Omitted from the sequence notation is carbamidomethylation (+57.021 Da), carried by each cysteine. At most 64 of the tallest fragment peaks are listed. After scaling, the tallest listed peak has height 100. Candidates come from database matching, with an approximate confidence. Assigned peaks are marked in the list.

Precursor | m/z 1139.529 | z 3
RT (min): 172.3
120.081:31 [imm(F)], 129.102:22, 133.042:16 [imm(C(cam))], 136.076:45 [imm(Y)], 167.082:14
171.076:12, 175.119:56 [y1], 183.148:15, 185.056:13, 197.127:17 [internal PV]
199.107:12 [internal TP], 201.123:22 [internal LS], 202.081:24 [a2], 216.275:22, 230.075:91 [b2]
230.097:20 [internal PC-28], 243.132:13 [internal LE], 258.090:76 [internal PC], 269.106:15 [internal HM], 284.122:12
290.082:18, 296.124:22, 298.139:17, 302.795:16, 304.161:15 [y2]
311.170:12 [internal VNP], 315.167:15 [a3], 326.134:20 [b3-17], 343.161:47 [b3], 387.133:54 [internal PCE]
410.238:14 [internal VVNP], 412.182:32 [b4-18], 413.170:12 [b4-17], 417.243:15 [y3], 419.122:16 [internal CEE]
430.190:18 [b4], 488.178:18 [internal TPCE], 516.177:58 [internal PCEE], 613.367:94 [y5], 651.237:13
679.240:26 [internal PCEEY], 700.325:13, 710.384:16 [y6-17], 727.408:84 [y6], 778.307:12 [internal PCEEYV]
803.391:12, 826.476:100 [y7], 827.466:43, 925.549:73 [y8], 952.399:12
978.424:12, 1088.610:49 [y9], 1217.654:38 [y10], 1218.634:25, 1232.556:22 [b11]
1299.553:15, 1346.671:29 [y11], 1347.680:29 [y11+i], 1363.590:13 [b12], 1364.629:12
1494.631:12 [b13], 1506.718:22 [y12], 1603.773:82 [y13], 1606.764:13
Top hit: NDLSYAGNFLHMMFATPCEEYVVNPVLER (prob. 99%)
Modifications: only the fixed ones | Molecular formula: C152H226N38O46S3 | Calculated mass: 3415.5676 Da | Share of listed intensity explained: 81% | Backbone bonds with an ion: 18 of 28 | Protein's organism: Proteus mirabilis

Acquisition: Species in the dataset: Candida albicans and Proteus mirabilis HI4320. The sample: strain: HI4320; medium: KBM cell culture medium; treatment: none (unconditioned medium); time: 5 h. Protein digestion was performed with trypsin. Instrument used: Q Exactive HF.